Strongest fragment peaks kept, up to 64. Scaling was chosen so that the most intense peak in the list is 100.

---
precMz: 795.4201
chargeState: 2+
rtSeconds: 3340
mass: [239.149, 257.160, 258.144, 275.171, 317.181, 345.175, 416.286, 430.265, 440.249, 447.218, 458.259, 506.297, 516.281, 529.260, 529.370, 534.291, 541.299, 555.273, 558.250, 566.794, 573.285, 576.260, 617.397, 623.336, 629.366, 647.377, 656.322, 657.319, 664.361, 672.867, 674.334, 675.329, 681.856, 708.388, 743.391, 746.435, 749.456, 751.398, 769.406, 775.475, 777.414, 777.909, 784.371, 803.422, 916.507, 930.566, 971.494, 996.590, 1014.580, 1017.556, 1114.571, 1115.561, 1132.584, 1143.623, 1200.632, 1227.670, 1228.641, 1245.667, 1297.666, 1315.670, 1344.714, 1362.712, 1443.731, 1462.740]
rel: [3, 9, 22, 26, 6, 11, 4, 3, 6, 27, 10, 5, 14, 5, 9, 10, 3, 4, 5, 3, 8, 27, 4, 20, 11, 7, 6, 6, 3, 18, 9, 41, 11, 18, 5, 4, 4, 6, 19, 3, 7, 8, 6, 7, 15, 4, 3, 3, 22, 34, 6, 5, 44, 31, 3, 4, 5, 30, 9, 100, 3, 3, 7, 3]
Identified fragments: [(275.17, "y2 +QK"), (447.22, "y4 +GD"), (576.26, "y5 +E"), (675.33, "y6 +V"), (803.42, "y7 +K"), (916.51, "y8 +L"), (1017.56, "y9 +T"), (1132.58, "y10 +D"), (566.79, "y10++"), (1245.67, "y11 +L"), (623.34, "y11++"), (672.87, "y12++ +V"), (708.39, "y13++ +A"), (345.18, "b4"), (458.26, "b5 +L"), (573.29, "b6 +D"), (674.33, "b7 +T"), (1014.58, "b10 +LKV"), (1143.62, "b11 +E"), (1200.63, "b12 +G"), (1315.67, "b13 +D"), (1443.73, "b14 +Q"), (257.16, "y2-H2O"), (258.14, "y2-NH3"), (558.25, "y5-H2O"), (657.32, "y6-H2O"), (1114.57, "y10-H2O"), (1115.56, "y10-NH3"), (1228.64, "y11-NH3"), (664.36, "y12-NH3++"), (743.39, "y14-NH3++"), (440.25, "b5-H2O"), (555.27, "b6-H2O"), (656.32, "b7-H2O"), (769.41, "b8-H2O"), (1297.67, "b13-H2O"), (317.18, "a4"), (430.27, "a5")]
Top hit: SSAVLDTLKVEGDQK (confidence 0.99)
Elemental formula: C67H116N18O26
Calculated monoisotopic mass: 1588.8308 Da
Explained intensity: 81%
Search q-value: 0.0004

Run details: Digestion enzyme: trypsin. Fragmentation was carried out by CID, with LTQ Orbitrap Velos as the instrument.